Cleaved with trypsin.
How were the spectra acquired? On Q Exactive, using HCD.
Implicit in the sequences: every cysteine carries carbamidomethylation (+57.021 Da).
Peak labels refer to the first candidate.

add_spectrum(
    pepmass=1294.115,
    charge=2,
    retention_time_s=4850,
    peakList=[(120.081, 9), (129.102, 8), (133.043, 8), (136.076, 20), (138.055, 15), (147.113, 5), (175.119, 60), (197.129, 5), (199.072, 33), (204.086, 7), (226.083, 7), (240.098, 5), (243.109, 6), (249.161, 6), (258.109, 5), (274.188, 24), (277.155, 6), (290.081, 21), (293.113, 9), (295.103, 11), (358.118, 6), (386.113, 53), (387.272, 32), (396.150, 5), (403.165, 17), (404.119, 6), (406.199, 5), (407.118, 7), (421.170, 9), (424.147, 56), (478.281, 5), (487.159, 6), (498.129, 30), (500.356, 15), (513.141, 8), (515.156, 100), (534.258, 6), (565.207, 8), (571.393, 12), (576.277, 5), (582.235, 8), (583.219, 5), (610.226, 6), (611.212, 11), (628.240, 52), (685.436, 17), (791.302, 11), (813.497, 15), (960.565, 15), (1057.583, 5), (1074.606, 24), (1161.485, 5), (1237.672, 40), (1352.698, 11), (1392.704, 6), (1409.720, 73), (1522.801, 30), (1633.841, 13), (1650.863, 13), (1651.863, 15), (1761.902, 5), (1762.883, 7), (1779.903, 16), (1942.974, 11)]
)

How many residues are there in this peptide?
It has 21 residues.

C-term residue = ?
Arginine (R).

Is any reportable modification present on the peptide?
Modifications to report: none.

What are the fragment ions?
mz,ion
175.119,y1 +R
274.188,y2 +V
387.272,y3 +L
500.356,y4 +L
571.393,y5 +A
685.436,y6 +N
813.497,y7 +Q
960.565,y8 +F
1074.606,y9 +N
1237.672,y10 +Y
1352.698,y11 +D
1409.720,y12 +G
1522.801,y13 +L
1650.863,y14 +Q
1779.903,y15 +E
1942.974,y16 +Y
243.109,b2 +QN
1057.583,y9-NH3
1392.704,y12-NH3
1633.841,y14-NH3
1761.902,y15-H2O
1762.883,y15-NH3
226.083,b2-NH3
386.113,b3-NH3
515.156,b4-NH3
628.240,b5-NH3
791.302,b6-NH3
1161.485,b9-NH3
240.098,EQ-H2O internal
249.161,LY-CO internal
258.109,EQ internal
277.155,LY internal
290.081,CE internal
293.113,YE internal
403.165,CEL internal
406.199,ELY internal
421.170,YEQ internal
534.258,LYEQ internal
120.081,imm(F)
133.043,imm(C(cam))
136.076,imm(Y)
1651.863,y14 isotope

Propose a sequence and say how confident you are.
QNCELYEQLGDYNFQNALLVR
Confidence: 99%
Close rivals: none